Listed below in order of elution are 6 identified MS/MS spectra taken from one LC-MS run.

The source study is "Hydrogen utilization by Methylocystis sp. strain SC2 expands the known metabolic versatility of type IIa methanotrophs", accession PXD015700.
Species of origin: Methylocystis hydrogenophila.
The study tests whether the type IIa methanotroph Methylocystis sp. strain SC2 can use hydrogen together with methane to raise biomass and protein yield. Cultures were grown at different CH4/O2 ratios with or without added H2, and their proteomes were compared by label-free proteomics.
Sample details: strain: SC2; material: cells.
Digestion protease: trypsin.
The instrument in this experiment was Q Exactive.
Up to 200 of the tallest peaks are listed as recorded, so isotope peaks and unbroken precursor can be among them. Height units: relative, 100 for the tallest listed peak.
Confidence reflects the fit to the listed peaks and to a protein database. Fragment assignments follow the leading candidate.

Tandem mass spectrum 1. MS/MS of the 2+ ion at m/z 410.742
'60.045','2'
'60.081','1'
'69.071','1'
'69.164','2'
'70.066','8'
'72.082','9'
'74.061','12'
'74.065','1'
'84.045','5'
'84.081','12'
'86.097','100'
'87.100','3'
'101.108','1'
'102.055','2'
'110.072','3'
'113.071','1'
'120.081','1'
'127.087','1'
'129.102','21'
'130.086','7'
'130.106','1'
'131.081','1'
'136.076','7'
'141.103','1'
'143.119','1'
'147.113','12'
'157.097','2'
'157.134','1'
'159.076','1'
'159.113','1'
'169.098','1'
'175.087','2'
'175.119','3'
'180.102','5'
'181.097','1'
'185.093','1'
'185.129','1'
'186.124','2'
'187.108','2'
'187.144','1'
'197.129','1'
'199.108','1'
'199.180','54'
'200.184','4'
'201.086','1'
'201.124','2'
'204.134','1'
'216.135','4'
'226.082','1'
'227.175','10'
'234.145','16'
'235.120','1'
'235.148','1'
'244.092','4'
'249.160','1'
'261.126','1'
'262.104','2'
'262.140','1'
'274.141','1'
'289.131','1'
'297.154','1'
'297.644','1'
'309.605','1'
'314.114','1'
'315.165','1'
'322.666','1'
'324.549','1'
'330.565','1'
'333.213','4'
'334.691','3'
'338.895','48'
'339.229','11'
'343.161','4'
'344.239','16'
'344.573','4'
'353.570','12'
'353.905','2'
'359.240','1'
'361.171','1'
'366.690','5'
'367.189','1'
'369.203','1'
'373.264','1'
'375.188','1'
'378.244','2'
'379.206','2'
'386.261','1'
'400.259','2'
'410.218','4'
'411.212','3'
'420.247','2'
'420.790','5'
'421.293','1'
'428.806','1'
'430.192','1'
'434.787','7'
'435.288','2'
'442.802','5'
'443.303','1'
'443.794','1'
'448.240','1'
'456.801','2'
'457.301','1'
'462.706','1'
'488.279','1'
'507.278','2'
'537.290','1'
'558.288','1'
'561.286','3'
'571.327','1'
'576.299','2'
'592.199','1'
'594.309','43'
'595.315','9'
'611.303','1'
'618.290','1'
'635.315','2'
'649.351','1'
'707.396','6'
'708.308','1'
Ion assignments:
- y_1 +K, 147.113
- y_2 +S, 234.145
- y_3 +V, 333.213
- y_4 +S, 420.247
- y_5 +S, 507.278
- y_6 +S, 594.309
- y_7 +I, 707.396
- b_2 +LI, 227.175
- y_1-H2O, 129.102
- y_1-NH3, 130.086
- y_2-H2O, 216.135
- y_6-H2O, 576.299
- a_2, 199.180
- internal SV-CO, 159.113
- internal SV-H2O, 169.098
- internal SV, 187.108
- internal IS, 201.124
- internal SSS-H2O, 244.092
- internal SSS, 262.104
- internal SSV, 274.141
- internal SSSV, 361.171
- internal ISSS, 375.188
- imm(S), 60.045
- imm(V), 72.082
- imm(K-NH3), 84.081
- imm(L/I), 86.097
- imm(K), 101.108
- imm(L/I) M+1, 87.100
- y_1-H2O M+1, 130.106
- a_2 M+1, 200.184
- y_2 M+1, 235.148
- y_6 M+1, 595.315
ID: LISSSVSK
Probability correct: 99%
Molecular formula: C35H65N9O13; Intensity explained: 59%

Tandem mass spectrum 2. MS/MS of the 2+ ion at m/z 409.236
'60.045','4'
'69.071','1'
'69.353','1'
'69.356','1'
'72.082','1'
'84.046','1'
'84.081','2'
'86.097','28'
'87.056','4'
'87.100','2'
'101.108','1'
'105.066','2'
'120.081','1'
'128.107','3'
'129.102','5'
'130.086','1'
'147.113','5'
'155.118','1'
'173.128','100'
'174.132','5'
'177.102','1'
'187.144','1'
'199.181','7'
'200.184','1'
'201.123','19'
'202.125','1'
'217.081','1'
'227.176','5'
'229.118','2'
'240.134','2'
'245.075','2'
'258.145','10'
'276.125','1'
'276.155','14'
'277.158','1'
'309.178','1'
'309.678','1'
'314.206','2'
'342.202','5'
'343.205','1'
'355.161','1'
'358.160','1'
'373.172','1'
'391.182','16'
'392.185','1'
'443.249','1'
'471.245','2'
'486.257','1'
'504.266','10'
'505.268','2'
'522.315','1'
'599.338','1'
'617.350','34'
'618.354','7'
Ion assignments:
- y_1 +K, 147.113
- y_2 +E, 276.155
- y_3 +D, 391.182
- y_4 +I, 504.266
- y_5 +L, 617.350
- y_5++, 309.178
- b_2 +SI, 201.123
- b_3 +L, 314.206
- y_1-H2O, 129.102
- y_1-NH3, 130.086
- y_2-H2O, 258.145
- y_3-H2O, 373.172
- y_4-H2O, 486.257
- y_5-H2O, 599.338
- a_1, 60.045
- a_2, 173.128
- internal IL-CO, 199.181
- internal DE-CO, 217.081
- internal IL, 227.176
- internal ID, 229.118
- internal DE, 245.075
- internal LID, 342.202
- internal IDE, 358.160
- internal LIDE, 471.245
- imm(E-H2O), 84.046
- imm(K-NH3), 84.081
- imm(L/I), 86.097
- imm(K), 101.108
- imm(L/I) M+1, 87.100
- a_2 M+1, 174.132
- internal IL-CO M+1, 200.184
- b_2 M+1, 202.125
- y_2 M+1, 277.158
- y_5++ M+1, 309.678
- internal LID M+1, 343.205
- y_3 M+1, 392.185
- y_4 M+1, 505.268
- y_5 M+1, 618.354
ID: SILIDEK
Probability correct: 99%
Molecular formula: C36H64N8O13; Intensity explained: 94%

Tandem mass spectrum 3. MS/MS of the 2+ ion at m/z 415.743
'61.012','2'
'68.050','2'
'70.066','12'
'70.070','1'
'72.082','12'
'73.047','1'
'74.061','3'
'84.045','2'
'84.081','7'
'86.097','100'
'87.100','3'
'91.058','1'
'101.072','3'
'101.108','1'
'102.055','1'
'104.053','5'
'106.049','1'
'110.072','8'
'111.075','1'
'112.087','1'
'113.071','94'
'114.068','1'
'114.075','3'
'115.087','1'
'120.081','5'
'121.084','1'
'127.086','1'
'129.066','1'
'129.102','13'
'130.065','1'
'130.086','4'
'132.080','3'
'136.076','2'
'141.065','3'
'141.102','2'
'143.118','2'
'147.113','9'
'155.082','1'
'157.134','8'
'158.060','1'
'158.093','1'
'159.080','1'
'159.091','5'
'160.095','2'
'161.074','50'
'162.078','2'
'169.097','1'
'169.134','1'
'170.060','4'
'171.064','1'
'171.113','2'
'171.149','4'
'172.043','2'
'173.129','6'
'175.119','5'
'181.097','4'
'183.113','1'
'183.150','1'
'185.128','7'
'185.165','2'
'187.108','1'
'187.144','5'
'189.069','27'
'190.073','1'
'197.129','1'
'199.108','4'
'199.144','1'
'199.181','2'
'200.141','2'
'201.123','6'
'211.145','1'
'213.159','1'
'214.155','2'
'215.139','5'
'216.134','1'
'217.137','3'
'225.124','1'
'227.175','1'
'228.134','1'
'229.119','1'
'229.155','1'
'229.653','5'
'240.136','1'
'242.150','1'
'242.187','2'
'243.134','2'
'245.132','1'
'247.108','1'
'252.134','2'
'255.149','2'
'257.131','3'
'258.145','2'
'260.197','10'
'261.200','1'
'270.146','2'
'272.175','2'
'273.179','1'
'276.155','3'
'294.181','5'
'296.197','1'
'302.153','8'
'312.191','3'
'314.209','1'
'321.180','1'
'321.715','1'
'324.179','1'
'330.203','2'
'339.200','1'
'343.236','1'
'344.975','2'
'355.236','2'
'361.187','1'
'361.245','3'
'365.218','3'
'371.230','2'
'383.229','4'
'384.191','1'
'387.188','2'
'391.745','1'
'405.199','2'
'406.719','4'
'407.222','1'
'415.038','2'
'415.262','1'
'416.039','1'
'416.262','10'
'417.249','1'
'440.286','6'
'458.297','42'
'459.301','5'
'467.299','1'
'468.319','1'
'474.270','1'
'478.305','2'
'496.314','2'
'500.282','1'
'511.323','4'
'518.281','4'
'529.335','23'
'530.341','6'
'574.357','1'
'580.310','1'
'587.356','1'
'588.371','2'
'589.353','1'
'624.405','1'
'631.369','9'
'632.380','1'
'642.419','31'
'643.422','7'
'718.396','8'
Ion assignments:
- y_1 +K, 147.113
- y_2 +L, 260.197
- y_3 +T, 361.245
- y_4 +P, 458.297
- y_4++, 229.653
- y_5 +A, 529.335
- y_6 +L, 642.419
- y_6++, 321.715
- b_2 +GM, 189.069
- b_3 +L, 302.153
- y_1-H2O, 129.102
- y_1-NH3, 130.086
- y_2-H2O, 242.187
- y_3-H2O, 343.236
- y_4-H2O, 440.286
- y_5-H2O, 511.323
- y_6-H2O, 624.405
- a_2, 161.074
- internal AP-CO, 141.102
- internal LA-CO, 157.134
- internal AP, 169.097
- internal PT-CO, 171.113
- internal PT-H2O, 181.097
- internal LA, 185.128
- internal TL-CO, 187.144
- internal TL-H2O, 197.129
- internal PT, 199.108
- internal TL, 215.139
- internal ML-CO, 217.137
- internal ML, 245.132
- internal APT-H2O, 252.134
- internal APT, 270.146
- internal PTL-H2O, 294.181
- internal PTL, 312.191
- internal LAPT, 383.229
- imm(P), 70.066
- imm(T), 74.061
- imm(K-NH3), 84.081
- imm(L/I), 86.097
- imm(K), 101.108
- imm(M), 104.053
- imm(L/I) M+1, 87.100
- a_2 M+1, 162.078
- b_2 M+1, 190.073
- y_2 M+1, 261.200
- y_4 M+1, 459.301
- y_5 M+1, 530.341
- y_6 M+1, 643.422
ID: GMLAPTLK
Probability correct: 99%
Molecular formula: C37H67N9O10S; Intensity explained: 61%

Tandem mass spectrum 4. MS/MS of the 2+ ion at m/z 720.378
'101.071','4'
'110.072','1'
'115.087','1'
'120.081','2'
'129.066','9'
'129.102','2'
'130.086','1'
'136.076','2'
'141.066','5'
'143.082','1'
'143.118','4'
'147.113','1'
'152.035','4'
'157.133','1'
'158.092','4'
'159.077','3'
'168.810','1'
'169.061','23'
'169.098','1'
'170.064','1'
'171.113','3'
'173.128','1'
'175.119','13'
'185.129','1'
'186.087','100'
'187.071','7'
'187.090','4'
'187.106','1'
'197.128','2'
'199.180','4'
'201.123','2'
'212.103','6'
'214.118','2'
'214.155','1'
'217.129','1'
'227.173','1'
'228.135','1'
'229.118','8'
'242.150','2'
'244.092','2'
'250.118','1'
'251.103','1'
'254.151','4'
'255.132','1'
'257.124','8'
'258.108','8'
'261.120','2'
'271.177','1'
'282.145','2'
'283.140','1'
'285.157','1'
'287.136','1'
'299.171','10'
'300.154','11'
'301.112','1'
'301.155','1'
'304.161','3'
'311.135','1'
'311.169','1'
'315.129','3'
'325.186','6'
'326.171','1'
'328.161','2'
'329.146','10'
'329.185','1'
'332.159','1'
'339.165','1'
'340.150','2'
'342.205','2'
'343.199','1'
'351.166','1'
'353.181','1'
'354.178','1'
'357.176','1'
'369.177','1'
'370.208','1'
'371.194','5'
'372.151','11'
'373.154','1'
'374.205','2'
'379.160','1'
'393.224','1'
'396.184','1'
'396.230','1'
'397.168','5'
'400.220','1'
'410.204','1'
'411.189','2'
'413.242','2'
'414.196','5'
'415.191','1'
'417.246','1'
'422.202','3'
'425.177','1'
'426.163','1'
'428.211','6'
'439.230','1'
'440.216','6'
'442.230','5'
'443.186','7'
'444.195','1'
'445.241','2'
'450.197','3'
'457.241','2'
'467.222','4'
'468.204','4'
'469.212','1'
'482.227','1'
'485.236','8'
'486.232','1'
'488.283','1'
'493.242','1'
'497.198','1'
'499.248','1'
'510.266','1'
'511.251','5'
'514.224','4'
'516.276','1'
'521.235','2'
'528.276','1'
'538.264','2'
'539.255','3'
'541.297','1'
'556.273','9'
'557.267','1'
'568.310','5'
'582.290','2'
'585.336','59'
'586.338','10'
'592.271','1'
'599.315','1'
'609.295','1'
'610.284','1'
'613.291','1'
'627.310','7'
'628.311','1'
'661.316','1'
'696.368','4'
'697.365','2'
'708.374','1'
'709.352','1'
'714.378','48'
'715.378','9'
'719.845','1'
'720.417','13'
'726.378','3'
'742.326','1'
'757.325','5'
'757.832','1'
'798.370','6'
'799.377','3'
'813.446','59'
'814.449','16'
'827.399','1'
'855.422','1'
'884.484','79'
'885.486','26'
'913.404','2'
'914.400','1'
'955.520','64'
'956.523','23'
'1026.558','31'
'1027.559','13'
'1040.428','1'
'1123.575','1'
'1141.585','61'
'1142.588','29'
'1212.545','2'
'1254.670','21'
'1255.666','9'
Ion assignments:
- y_1 +R, 175.119
- y_2 +E, 304.161
- y_3 +L, 417.246
- y_4 +A, 488.283
- y_5 +P, 585.336
- y_6 +E, 714.378
- y_7 +V, 813.446
- y_8 +A, 884.484
- y_9 +A, 955.520
- y_10 +A, 1026.558
- y_11 +D, 1141.585
- y_12 +I, 1254.670
- b_2 +GQ, 186.087
- b_3 +I, 299.171
- b_4 +D, 414.196
- b_5 +A, 485.236
- b_6 +A, 556.273
- b_7 +A, 627.310
- b_8 +V, 726.378
- b_9 +E, 855.422
- y_2-NH3, 287.136
- y_3-NH3, 400.220
- y_5-NH3, 568.310
- y_6-H2O, 696.368
- y_11-H2O, 1123.575
- b_2-NH3, 169.061
- b_3-NH3, 282.145
- b_4-H2O, 396.184
- b_4-NH3, 397.168
- b_5-H2O, 467.222
- b_5-NH3, 468.204
- b_6-H2O, 538.264
- b_7-H2O, 609.295
- b_7-NH3, 610.284
- b_8-H2O, 708.374
- b_8-NH3, 709.352
- a_2, 158.092
- a_3, 271.177
- a_5, 457.241
- a_6, 528.276
- a_7, 599.315
- internal AA-CO, 115.087
- internal AA, 143.082
- internal AV-CO, 143.118
- internal AL-CO, 157.133
- internal DA-CO, 159.077
- internal PA, 169.098
- internal AV, 171.113
- internal AL, 185.129
- internal DA, 187.071
- internal ID-CO, 201.123
- internal AAA, 214.118
- internal QI-CO, 214.155
- internal ID, 229.118
- internal QI, 242.150
- internal DAA, 258.108
- internal IDA, 300.154
- internal VEP, 326.171
- internal DAAA, 329.146
- internal QID, 357.176
- internal IDAA, 371.194
- internal QIDA, 428.211
- imm(Q), 101.071
- b_2-NH3 M+1, 170.064
- b_2 M+1, 187.090
- internal IDA M+1, 301.155
- b_5-NH3 M+1, 469.212
- y_5 M+1, 586.338
- b_7 M+1, 628.311
- y_6-H2O M+1, 697.365
- y_6 M+1, 715.378
- y_7 M+1, 814.449
- y_8 M+1, 885.486
- y_9 M+1, 956.523
- y_10 M+1, 1027.559
- y_11 M+1, 1142.588
- y_12 M+1, 1255.666
ID: GQIDAAAVEPALER
Probability correct: 99%
Molecular formula: C61H102N18O22; Intensity explained: 81%
Likely co-fragmented peptide: LIDALDPENEPGR (2+, m/z 719.86): b_2 227.173, b_3 342.205, b_4 413.242, y_7 798.370, y_8 913.404, y_11 1212.545

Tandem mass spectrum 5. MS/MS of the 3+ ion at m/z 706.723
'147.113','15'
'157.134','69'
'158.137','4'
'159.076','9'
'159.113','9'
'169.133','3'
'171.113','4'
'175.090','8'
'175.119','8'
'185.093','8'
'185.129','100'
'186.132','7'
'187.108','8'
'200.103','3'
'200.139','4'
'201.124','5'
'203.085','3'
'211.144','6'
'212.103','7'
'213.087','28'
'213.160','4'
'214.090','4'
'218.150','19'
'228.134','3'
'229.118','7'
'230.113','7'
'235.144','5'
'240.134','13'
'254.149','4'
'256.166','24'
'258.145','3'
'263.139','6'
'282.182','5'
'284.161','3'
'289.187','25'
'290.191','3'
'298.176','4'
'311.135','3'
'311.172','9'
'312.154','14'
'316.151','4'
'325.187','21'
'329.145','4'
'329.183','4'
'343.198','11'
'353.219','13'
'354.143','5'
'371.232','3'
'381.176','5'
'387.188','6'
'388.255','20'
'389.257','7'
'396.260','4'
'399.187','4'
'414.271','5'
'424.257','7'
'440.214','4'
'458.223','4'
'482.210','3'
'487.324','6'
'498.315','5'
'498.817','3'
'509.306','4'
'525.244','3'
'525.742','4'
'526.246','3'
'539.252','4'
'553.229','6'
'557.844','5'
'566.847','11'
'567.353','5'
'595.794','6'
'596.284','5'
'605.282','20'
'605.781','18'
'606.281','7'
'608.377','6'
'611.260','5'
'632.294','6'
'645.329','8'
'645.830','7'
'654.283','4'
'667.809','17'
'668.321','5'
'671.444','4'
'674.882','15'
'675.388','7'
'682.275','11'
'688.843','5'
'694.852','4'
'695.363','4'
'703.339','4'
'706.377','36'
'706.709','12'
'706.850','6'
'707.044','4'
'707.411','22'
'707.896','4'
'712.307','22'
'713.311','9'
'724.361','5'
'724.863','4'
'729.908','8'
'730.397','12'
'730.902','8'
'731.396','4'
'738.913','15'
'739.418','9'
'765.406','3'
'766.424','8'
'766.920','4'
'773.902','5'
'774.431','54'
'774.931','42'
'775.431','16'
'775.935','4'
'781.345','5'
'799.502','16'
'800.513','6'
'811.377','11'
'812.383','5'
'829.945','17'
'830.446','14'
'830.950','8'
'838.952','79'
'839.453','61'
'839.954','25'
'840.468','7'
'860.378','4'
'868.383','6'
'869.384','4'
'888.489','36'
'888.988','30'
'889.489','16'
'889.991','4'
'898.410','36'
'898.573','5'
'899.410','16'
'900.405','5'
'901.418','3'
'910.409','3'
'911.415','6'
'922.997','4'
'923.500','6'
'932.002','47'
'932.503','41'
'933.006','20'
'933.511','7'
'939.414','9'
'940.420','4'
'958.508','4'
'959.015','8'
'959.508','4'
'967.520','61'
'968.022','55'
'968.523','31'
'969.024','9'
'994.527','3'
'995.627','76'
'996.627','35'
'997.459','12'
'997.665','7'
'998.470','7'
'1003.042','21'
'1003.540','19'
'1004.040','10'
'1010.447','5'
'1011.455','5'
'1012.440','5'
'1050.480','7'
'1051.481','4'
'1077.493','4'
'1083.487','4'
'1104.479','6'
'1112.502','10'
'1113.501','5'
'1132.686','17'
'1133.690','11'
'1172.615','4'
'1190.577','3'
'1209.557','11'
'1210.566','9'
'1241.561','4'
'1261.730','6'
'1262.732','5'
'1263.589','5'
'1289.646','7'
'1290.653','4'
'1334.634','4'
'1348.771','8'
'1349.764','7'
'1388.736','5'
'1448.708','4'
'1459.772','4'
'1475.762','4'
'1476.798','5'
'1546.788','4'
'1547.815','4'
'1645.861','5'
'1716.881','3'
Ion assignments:
- y_1 +K, 147.113
- y_2 +A, 218.150
- y_3 +A, 289.187
- y_4 +V, 388.255
- y_5 +V, 487.324
- y_7 +AL, 671.444
- y_9 +GA, 799.502
- y_10 +V, 898.573
- y_11 +P, 995.627
- y_11++, 498.315
- y_12 +H, 1132.686
- y_12++, 566.847
- y_13 +E, 1261.730
- y_14++ +S, 674.882
- y_15++ +Q, 738.913
- y_16++ +A, 774.431
- y_17++ +E, 838.952
- y_18++ +V, 888.489
- y_19++ +S, 932.002
- y_20++ +A, 967.520
- y_21++ +A, 1003.042
- b_2 +LA, 185.129
- b_3 +A, 256.166
- b_4 +S, 343.198
- b_14++, 688.843
- b_15++ +A, 724.361
- y_2-H2O, 200.139
- y_2-NH3, 201.124
- y_4-NH3, 371.232
- y_15-H2O++, 729.908
- y_15-NH3++, 730.397
- y_17-H2O++, 829.945
- y_19-H2O++, 922.997
- y_20-H2O++, 958.508
- y_20-NH3++, 959.015
- y_21-NH3++, 994.527
- b_4-H2O, 325.187
- b_5-H2O, 424.257
- a_2, 157.134
- internal AS, 159.076
- internal SV-CO, 159.113
- internal VA, 171.113
- internal SV, 187.108
- internal AQ, 200.103
- internal AAS-H2O, 212.103
- internal LV, 213.160
- internal VGA, 228.134
- internal VE, 229.118
- internal AAS, 230.113
- internal ASV-H2O, 240.134
- internal PVG, 254.149
- internal ASV, 258.145
- internal EAQ-H2O, 311.135
- internal SVE, 316.151
- internal EAQ, 329.145
- internal AASV, 329.183
- internal SEH, 354.143
- internal ASVE, 387.188
- internal PVGAAL, 509.306
- a_2 M+1, 158.137
- b_2 M+1, 186.132
- y_3 M+1, 290.191
- y_4 M+1, 389.257
- y_11++ M+1, 498.817
- y_12++ M+1, 567.353
- y_14++ M+1, 675.388
- b_15++ M+1, 724.863
- y_15-NH3++ M+1, 730.902
- y_15++ M+1, 739.418
- y_16++ M+1, 774.931
- y_16++ M+2, 775.431
- y_16++ M+3, 775.935
- y_17-H2O++ M+1, 830.446
- y_17-H2O++ M+2, 830.950
- y_17++ M+1, 839.453
- y_17++ M+2, 839.954
- y_18++ M+1, 888.988
- y_18++ M+2, 889.489
- y_18++ M+3, 889.991
- y_19-H2O++ M+1, 923.500
- y_19++ M+1, 932.503
- y_19++ M+2, 933.006
- y_19++ M+3, 933.511
- y_20++ M+1, 968.022
- y_20++ M+2, 968.523
- y_20++ M+3, 969.024
- y_11 M+1, 996.627
- y_21++ M+1, 1003.540
- y_21++ M+2, 1004.040
- y_12 M+1, 1133.690
- y_13 M+1, 1262.732
ID: LAASVEAQSEHPVGAALVVAAK
Probability correct: 99%
Molecular formula: C93H156N26O30; Intensity explained: 66%

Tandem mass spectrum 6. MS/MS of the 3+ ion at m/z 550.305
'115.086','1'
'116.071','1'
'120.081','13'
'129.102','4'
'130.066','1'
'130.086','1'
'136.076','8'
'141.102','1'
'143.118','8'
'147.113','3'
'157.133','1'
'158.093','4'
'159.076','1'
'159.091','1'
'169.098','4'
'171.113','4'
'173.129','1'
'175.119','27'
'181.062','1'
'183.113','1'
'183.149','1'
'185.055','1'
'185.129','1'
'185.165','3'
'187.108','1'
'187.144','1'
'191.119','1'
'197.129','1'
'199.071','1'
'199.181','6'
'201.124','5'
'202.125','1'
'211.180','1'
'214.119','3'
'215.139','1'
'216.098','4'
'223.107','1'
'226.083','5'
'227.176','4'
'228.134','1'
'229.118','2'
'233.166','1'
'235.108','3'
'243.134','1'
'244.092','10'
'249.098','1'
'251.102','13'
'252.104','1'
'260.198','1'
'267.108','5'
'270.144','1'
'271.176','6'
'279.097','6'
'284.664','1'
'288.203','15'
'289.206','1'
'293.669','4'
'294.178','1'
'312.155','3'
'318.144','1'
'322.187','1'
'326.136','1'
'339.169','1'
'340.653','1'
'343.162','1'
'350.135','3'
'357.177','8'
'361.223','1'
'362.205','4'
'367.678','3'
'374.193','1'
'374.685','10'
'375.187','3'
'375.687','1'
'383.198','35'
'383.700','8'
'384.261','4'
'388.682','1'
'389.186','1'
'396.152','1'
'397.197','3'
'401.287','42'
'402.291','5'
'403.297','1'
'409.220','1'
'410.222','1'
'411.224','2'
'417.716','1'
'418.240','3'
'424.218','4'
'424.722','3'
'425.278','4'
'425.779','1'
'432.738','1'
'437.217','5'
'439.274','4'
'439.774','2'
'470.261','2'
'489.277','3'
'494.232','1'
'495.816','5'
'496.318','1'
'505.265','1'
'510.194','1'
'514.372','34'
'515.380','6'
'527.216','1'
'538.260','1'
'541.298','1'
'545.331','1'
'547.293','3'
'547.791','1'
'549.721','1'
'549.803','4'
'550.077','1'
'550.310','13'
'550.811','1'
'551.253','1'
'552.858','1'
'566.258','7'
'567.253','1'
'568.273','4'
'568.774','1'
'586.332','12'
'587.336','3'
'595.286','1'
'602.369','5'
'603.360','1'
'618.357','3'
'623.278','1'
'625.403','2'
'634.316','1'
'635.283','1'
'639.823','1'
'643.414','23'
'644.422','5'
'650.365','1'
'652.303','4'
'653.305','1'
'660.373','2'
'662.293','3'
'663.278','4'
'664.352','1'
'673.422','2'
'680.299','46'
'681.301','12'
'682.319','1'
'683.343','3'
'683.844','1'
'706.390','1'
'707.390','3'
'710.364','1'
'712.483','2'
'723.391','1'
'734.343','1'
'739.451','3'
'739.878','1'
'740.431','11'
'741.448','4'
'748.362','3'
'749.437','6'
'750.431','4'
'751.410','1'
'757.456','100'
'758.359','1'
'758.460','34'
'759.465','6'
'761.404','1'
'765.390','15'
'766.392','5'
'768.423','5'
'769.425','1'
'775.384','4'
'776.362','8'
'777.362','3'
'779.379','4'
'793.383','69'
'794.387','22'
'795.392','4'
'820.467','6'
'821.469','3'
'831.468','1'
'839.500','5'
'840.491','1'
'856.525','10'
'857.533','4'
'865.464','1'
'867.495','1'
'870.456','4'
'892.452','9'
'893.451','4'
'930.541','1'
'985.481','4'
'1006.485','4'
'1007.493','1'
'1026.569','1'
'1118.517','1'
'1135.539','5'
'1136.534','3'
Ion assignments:
- y_1 +R, 175.119
- y_2 +L, 288.203
- y_3 +I, 401.287
- y_4 +I, 514.372
- y_5 +E, 643.414
- y_6 +N, 757.456
- y_7 +V, 856.525
- b_2 +GL, 171.113
- b_4 +EH, 437.217
- b_5 +E, 566.258
- b_6 +N, 680.299
- b_6++, 340.653
- b_7 +I, 793.383
- b_7++, 397.197
- b_8 +V, 892.452
- b_10 +NE, 1135.539
- b_10++, 568.273
- y_1-NH3, 158.093
- y_2-NH3, 271.176
- y_3-NH3, 384.261
- y_5-H2O, 625.403
- y_6-H2O, 739.451
- y_6-NH3, 740.431
- y_7-NH3, 839.500
- b_6-H2O, 662.293
- b_6-NH3, 663.278
- b_7-NH3, 776.362
- b_7-NH3++, 388.682
- b_10-NH3, 1118.517
- a_2, 143.118
- a_4, 409.220
- a_5, 538.260
- a_6, 652.303
- a_7, 765.390
- internal II-CO, 199.181
- internal VN, 214.119
- internal LE-CO, 215.139
- internal EN-CO, 216.098
- internal EN-H2O, 226.083
- internal II, 227.176
- internal NI, 228.134
- internal LE, 243.134
- internal EN, 244.092
- internal EH-H2O, 249.098
- internal EH, 267.108
- internal ENI-H2O, 339.169
- internal VNE, 343.162
- internal ENI, 357.177
- internal EHE, 396.152
- internal NEII, 470.261
- internal HENI, 494.232
- internal EHEN, 510.194
- y_2 M+1, 289.206
- b_7-NH3++ M+1, 389.186
- y_3 M+1, 402.291
- y_3 M+2, 403.297
- y_4 M+1, 515.380
- b_10++ M+1, 568.774
- y_5 M+1, 644.422
- a_6 M+1, 653.305
- b_6 M+1, 681.301
- y_6 M+1, 758.460
- y_6 M+2, 759.465
- a_7 M+1, 766.392
- b_7-NH3 M+1, 777.362
- b_7 M+1, 794.387
- b_7 M+2, 795.392
- y_7 M+1, 857.533
- b_8 M+1, 893.451
- b_10 M+1, 1136.534
ID: GLEHENIVNEIILR
Probability correct: 99%
Molecular formula: C72H121N21O23; Intensity explained: 65%